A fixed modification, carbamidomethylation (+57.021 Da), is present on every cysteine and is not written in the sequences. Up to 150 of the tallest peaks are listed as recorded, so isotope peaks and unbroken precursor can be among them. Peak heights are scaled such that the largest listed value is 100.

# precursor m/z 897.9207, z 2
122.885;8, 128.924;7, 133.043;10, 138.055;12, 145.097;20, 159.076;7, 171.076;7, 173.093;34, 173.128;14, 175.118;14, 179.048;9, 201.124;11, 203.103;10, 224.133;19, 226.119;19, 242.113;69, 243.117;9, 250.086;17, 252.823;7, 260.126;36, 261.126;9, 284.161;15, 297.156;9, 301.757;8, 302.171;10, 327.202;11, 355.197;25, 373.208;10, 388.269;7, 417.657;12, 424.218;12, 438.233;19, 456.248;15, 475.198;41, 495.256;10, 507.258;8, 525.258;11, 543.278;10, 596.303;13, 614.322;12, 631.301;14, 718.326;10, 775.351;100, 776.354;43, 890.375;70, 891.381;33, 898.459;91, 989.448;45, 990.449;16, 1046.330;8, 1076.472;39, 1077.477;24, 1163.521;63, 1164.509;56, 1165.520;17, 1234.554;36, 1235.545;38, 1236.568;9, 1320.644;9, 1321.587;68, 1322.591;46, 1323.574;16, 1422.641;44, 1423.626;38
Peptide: TASLTSASSVDGSRPQAC
Confidence in the match: 99%
Competing matches: none found
Molecular formula: C70H119N23O30S
Theoretical neutral mass: 1793.8214 Da
Intensity explained: 69%
Bond coverage: 15 of 17
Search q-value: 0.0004
Observed mass: 1793.827 Da
Peptide ends: one end was not made by the enzyme
Residues whose order the peaks leave open: T1-A2, P15-Q16
Fragment assignments:
133.043 immonium C(cam)
145.097 a2+
159.076 internal AS
173.093 b2+
173.128 internal SL-CO
179.048 y1+
201.124 internal SL
226.119 internal PQ
242.113 b3-H2O+
243.117 b3-H2O+ 13C
250.086 y2+
260.126 b3+
284.161 internal SLT-H2O
297.156 internal PQA
302.171 internal SLT
355.197 b4-H2O+
373.208 b4+
456.248 b5-H2O+
475.198 y4+
543.278 b6-H2O+
614.322 b7-H2O+
631.301 y5+
718.326 y6+
775.351 y7+
776.354 y7+ 13C
890.375 y8+
891.381 y8+ 13C
989.448 y9+
990.449 y9+ 13C
1076.472 y10+
1077.477 y10+ 13C
1163.521 y11+
1234.554 y12+
1320.644 b14+
1321.587 y13+
1322.591 y13+ 13C
1422.641 y14+

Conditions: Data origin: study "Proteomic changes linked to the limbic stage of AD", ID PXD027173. Species: Homo sapiens. Experimental condition: material: brain tissue, entorhinal cortex; clinical group: Alzheimer's disease (Braak stage III-IV); extract: NAS-d3 chemical acetylation, unenriched peptides (global proteome and acetylome). Cleaved with trypsin. Spectra were recorded on Q Exactive HF using HCD fragmentation.